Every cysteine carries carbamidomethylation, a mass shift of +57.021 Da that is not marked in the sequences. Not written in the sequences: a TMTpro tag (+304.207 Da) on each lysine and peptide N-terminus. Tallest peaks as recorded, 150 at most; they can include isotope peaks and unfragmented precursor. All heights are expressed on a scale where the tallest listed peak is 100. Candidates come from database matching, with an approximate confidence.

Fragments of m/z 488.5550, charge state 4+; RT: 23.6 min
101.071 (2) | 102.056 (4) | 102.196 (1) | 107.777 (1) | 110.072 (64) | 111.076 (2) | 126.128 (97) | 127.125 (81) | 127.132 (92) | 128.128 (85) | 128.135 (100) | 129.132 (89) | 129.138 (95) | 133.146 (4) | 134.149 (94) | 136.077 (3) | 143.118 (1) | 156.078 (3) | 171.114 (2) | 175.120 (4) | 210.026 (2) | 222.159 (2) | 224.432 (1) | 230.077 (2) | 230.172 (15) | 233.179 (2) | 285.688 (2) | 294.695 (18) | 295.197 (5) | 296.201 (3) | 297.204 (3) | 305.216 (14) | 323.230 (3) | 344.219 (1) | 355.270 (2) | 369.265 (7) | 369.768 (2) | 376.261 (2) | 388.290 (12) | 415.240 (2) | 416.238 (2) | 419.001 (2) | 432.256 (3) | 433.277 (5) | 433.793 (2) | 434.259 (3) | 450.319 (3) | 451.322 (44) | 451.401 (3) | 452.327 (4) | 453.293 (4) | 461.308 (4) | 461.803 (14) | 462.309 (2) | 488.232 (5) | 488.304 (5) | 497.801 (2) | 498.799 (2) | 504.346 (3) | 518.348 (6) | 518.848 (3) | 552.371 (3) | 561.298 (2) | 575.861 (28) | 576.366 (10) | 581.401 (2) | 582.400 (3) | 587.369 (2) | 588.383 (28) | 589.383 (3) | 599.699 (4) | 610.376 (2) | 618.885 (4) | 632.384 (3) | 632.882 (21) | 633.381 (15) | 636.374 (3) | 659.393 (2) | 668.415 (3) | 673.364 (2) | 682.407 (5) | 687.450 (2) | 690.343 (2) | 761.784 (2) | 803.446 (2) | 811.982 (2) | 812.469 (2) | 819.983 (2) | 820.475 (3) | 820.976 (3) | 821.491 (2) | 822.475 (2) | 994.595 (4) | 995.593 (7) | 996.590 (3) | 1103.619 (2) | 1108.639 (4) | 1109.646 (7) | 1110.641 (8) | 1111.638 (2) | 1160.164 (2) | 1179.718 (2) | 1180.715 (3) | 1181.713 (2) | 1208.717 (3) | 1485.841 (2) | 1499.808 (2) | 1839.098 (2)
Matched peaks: 101.071 Q immonium, 110.072 H immonium, 111.076 H immonium isotope, 126.128 reporter, 127.125 reporter, 127.132 reporter, 128.128 reporter, 128.135 reporter, 129.132 reporter, 129.138 reporter, 133.146 reporter, 134.149 reporter, 143.118 int GL-CO, 171.114 int GL, 230.077 int DN, 294.695 y(2)^2+, 295.197 y(2)^2+ isotope, 305.216 whole tag, 369.265 b(1)^2+, 369.768 b(1)^2+ isotope, 451.322 y(1), 452.327 y(1) isotope, 453.293 b(3)-NH3^2+, 461.803 b(3)^2+, 462.309 b(3)^2+ isotope, 518.348 b(4)^2+, 518.848 b(4)^2+ isotope, 575.861 b(5)^2+, 576.366 b(5)^2+ isotope, 588.383 y(2), 589.383 y(2) isotope, 632.882 b(6)^2+, 633.381 b(6)^2+ isotope, 687.450 y(3)
Possible sequences:
#1 KQGLDNVHK 99%
PTMs: only the fixed ones | Chemical formula: C68[13C]21H150N18[15N]6O23 | Error: +3.9 ppm | Intensity explained: 82% | Cleavages seen: 7 of 8 | Protein match: Kinesin light chain 1 (Klc1, O88447) | Position in protein: 494-502 | Species: Mus musculus

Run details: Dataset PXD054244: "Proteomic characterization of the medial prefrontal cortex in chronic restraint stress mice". The sample is from Mus musculus. Sample conditions: material: medial prefrontal cortex. Cleavage enzyme: trypsin. The mass spectrometer was Orbitrap Fusion Lumos.